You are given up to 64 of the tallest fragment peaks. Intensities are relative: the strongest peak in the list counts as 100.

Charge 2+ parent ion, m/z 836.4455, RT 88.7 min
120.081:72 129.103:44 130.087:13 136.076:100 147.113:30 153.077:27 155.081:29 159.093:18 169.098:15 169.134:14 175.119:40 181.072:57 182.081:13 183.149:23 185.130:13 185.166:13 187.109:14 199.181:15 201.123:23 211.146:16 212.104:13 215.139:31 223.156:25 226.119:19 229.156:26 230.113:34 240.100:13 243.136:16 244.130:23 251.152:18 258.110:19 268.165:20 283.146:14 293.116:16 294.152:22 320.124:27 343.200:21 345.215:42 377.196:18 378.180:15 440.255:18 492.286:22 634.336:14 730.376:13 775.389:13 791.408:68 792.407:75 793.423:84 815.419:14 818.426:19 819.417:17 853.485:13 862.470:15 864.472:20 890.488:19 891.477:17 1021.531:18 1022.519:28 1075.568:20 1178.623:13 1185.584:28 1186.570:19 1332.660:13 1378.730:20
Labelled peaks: [(147.113, "y1"), (345.215, "y3"), (492.286, "y4"), (793.423, "y7"), (864.472, "y8"), (1178.623, "y11"), (1378.730, "y13"), (181.072, "b1"), (294.152, "b2"), (129.103, "y1-18"), (130.087, "y1-17"), (377.196, "b3-18"), (791.408, "b7-17"), (153.077, "a1"), (226.119, "int. APG"), (120.081, "F immonium")]
Best match: [Carbamyl]-HITVNSIAPGFFPTK
Chance of being right: 0.85
Molecular formula: C78H118N20O21; Calculated mass: 1670.8780 Da; Share of listed intensity explained: 35%; Bond coverage: 8 of 14; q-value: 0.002; Source protein: Rhamnolipids biosynthesis 3-oxoacyl-[acyl-carrier-protein] reductase (SEUCBS140593_004754, A0ABP0BR46); Protein positions: 204-218; Residues the ladder does not order: T3-V4, N5-I7, P9-F11, P13-T14

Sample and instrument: Source species: Sporothrix sp. For digestion, trypsin was used. Instrument = Orbitrap Exploris 480; fragmentation = HCD.